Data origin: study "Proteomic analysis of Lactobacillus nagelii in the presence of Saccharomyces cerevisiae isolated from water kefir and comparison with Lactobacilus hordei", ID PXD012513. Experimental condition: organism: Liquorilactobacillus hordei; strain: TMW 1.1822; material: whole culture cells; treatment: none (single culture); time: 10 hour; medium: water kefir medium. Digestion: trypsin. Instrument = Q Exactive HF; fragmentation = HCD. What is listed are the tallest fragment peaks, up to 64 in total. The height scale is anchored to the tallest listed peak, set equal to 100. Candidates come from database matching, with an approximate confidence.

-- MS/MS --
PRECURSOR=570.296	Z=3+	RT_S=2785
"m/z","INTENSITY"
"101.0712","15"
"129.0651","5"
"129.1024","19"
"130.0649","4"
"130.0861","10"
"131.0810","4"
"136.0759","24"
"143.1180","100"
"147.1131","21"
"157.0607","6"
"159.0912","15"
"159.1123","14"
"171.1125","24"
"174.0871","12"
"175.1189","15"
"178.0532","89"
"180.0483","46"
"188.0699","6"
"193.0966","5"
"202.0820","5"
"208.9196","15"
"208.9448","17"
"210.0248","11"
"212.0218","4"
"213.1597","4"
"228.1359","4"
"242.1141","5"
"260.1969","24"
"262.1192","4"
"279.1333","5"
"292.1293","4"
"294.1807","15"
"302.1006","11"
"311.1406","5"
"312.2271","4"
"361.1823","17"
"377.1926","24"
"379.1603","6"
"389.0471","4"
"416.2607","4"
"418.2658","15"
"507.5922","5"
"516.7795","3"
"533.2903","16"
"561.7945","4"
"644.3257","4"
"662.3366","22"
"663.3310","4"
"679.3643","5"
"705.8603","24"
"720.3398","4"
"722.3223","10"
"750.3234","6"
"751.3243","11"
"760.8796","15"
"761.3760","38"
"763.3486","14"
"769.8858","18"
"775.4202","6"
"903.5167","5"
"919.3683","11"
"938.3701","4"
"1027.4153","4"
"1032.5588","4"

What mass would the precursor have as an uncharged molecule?
The m/z less the proton mass (1.00728), all multiplied by 3, is 1707.866 Da.

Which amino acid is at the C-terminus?
K, lysine.

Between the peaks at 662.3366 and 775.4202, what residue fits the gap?
They sit 113.0836 apart, and that matches leucine or isoleucine (L/I) (residue mass 113.0841).

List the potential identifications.
AVQSYQEKIEN[Deamidated]GTIK
Estimated probability: 0.99

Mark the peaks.
101.0712 is imm Q, 129.1024 is y1-H2O, 130.0861 is y1-NH3, 136.0759 is imm Y, 143.1180 is a2, 147.1131 is y1, 171.1125 is b2, 228.1359 is int(VQ), 260.1969 is y2, 292.1293 is int(YQ), 302.1006 is int(EN[Deamidated]G), 379.1603 is int(QSY), 418.2658 is y4, 516.7795 is y9²⁺, 533.2903 is y5, 644.3257 is y6-H2O, 662.3366 is y6, 705.8603 is y12²⁺, 760.8796 is y13-H2O²⁺, 761.3760 is y13-NH3²⁺, 769.8858 is y13²⁺, 775.4202 is y7, 903.5167 is y8, 1032.5588 is y9

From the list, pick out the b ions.
b2.

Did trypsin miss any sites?
No cut occurred after K8, so the count is 1.

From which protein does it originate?
BMP family ABC transporter substrate-binding protein (BSQ49_11380, A0A3Q8CY96, Liquorilactobacillus hordei), residues 322 to 336.

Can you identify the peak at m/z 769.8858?
That peak, m/z 769.8858, is y13²⁺: the last 13 residues (QSYQEKIENGTIK), charge 2+.